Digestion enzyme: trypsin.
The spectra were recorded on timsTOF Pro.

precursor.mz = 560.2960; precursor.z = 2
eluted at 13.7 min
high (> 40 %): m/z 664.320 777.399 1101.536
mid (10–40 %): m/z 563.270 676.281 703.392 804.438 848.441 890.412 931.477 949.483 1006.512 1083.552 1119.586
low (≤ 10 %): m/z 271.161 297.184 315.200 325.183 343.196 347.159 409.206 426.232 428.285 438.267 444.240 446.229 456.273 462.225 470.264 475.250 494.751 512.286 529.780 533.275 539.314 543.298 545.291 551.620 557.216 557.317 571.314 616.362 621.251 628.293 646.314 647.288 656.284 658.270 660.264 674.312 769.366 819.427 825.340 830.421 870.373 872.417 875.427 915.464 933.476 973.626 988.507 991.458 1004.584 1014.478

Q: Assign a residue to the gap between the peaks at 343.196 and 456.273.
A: Delta = 113.077; match: leucine or isoleucine (L/I) (residue mass 113.084).

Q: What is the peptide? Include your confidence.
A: LGTAITTAESR (0.99)

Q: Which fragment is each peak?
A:
a4: 315.200
b4-H2O: 325.183
b4: 343.196
a5: 428.285
b5-H2O: 438.267
b5: 456.273
y4: 462.225
y9²⁺: 475.250
y10-H2O²⁺: 494.751
b6-H2O: 539.314
b6: 557.317
y5: 563.270
y6-H2O: 646.314
y6-NH3: 647.288
y6: 664.320
y7: 777.399
y8-H2O: 830.421
y8: 848.441
y9-H2O: 931.477
y9: 949.483
y10-H2O: 988.507
y10: 1006.512
p: 1119.586

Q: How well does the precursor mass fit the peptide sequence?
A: The deviation from the calculated m/z of 560.3039 is -14.0 ppm.

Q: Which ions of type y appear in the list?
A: y4, y5, y6, y7, y8, y9 and y10.

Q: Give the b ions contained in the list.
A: b4, b5 and b6.